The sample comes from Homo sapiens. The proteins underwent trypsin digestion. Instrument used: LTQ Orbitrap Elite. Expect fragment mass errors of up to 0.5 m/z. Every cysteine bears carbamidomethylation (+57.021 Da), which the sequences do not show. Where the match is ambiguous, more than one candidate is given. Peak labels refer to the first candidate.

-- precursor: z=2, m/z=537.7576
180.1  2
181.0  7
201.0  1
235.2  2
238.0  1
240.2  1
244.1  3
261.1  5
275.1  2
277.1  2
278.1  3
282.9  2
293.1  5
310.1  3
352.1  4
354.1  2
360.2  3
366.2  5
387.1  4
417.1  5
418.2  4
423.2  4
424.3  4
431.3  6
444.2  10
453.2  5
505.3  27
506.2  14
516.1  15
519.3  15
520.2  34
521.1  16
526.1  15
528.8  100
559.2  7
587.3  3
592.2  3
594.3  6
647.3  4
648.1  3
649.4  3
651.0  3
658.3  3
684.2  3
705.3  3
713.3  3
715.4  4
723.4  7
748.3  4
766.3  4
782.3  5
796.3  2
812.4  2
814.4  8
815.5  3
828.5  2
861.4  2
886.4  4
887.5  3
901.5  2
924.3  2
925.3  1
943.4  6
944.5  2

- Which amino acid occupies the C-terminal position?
  Lysine, K.

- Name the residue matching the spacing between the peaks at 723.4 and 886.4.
  The spacing comes out at 163.0. That corresponds to tyrosine (Y), residue mass 163.1.

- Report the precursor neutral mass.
  Evaluating 2 × (m/z − 1.00728) gives 1073.501 Da.

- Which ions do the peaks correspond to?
  m/z 352.1: b3
m/z 366.2: y3
m/z 444.2: y7++
m/z 453.2: a4
m/z 528.8: p-H2O++
m/z 592.2: b5-H2O
m/z 594.3: y5
m/z 705.3: y6-H2O
m/z 723.4: y6
m/z 796.3: b7
m/z 886.4: y7
m/z 887.5: y7 iso1
m/z 924.3: b8
m/z 943.4: y8
m/z 944.5: y8 iso1

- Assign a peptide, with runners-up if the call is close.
  MGYEEVSQK(+4)
Probability: 99%
Other candidates: n/a

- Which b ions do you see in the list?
  b3, b7 and b8.

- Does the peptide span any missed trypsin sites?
  Count: 0.

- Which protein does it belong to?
  Ubiquitin thioesterase otulin (OTULIN, Q96BN8), residues 108 to 116.

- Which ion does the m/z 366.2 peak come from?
  m/z 366.2, ion y3, the last 3 residues (SQK), charge 1+.